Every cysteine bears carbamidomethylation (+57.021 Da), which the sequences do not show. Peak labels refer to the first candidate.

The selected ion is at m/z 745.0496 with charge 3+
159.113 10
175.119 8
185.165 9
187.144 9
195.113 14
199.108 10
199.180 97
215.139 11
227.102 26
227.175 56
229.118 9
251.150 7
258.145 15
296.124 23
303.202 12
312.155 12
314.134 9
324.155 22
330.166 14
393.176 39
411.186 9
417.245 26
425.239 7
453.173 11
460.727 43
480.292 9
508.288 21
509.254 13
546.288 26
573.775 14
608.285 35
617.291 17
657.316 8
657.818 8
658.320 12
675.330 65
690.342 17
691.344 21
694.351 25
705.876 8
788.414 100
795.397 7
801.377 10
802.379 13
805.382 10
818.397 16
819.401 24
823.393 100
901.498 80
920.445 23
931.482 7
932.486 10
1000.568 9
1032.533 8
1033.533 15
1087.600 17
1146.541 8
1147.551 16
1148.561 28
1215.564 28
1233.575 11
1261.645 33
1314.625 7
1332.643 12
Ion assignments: 303.20 [y3 +GVK], 417.25 [y4 +N], 546.29 [y5 +E], 675.33 [y6 +E], 788.41 [y7 +I], 901.50 [y8 +I], 1000.57 [y9 +V], 1087.60 [y10 +S], 705.88 [y13++ +PPE], 258.15 [b3 +TGV], 508.29 [b5 +LH], 694.35 [b7 +GE], 823.39 [b8 +E], 920.45 [b9 +P], 460.73 [b9++], 509.25 [b10++ +P], 1146.54 [b11 +E], 573.78 [b11++], 1233.58 [b12 +S], 617.29 [b12++], 1332.64 [b13 +V], 657.32 [y6-H2O], 805.38 [b8-H2O], 1215.56 [b12-H2O], 608.29 [b12-H2O++], 1314.63 [b13-H2O], 657.82 [b13-H2O++], 480.29 [a5], 795.40 [a8], 195.11 [PP internal], 199.11 [EP-CO internal], 199.18 [II-CO internal], 227.10 [EP internal], 227.18 [II internal], 251.15 [LH internal], 296.12 [PES-H2O internal], 314.13 [PES internal], 324.16 [EPP internal], 411.19 [PPES internal], 453.17 [HGEE internal], 658.32 [b13-H2O++ M+1]
Peptide call: TGVLHGEEPPESVIIEENGVK
Confidence: confident, 99%
Mods: none
Calculated monoisotopic mass: 2232.1274 Da
Mass error: -0.2 ppm
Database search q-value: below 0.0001
Source protein: Ribosomal RNA large subunit methyltransferase I (rlmI, B6EMK8)

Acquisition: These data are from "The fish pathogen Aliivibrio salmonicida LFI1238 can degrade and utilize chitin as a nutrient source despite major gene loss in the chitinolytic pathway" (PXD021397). The sample derives from Aliivibrio salmonicida LFI1238. Protein digestion was performed with trypsin. Mass spectrometer Q Exactive, fragmentation HCD.